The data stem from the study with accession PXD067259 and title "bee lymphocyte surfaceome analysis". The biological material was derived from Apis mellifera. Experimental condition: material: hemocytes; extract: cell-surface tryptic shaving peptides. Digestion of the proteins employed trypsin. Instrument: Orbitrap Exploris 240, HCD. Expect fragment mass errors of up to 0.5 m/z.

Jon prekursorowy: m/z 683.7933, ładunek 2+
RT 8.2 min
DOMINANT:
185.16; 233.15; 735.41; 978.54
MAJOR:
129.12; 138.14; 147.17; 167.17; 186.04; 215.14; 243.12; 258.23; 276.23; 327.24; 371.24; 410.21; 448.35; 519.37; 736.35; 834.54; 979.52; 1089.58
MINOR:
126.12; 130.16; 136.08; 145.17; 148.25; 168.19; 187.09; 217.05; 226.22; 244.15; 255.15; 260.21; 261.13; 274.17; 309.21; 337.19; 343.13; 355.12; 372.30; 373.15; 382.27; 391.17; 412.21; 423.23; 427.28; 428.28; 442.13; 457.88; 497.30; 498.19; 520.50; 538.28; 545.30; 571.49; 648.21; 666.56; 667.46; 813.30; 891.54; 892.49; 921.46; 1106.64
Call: EMQGSVSEAGDEK, 0.99
Error: +0.2 ppm
Bonds covered: 10 of 12
Precursor neutral mass: 1365.572 Da
Assignments:
| m/z | ion |
|---|---|
| 147.17 | y1+ +K |
| 276.23 | y2+ +E |
| 391.17 | y3+ +D |
| 448.35 | y4+ +G |
| 519.37 | y5+ +A |
| 735.41 | y7+ +SE |
| 834.54 | y8+ +V |
| 921.46 | y9+ +S |
| 978.54 | y10+ +G |
| 1106.64 | y11+ +Q |
| 129.12 | y1-H2O+ |
| 258.23 | y2-H2O+ |
| 1089.58 | y11-NH3+ |
| 243.12 | b2-H2O+ |
| 371.24 | b3-H2O+ |
| 428.28 | b4-H2O+ |
| 233.15 | a2+ |
| 520.50 | y5+ isotope |
| 736.35 | y7+ isotope |
| 979.52 | y10+ isotope |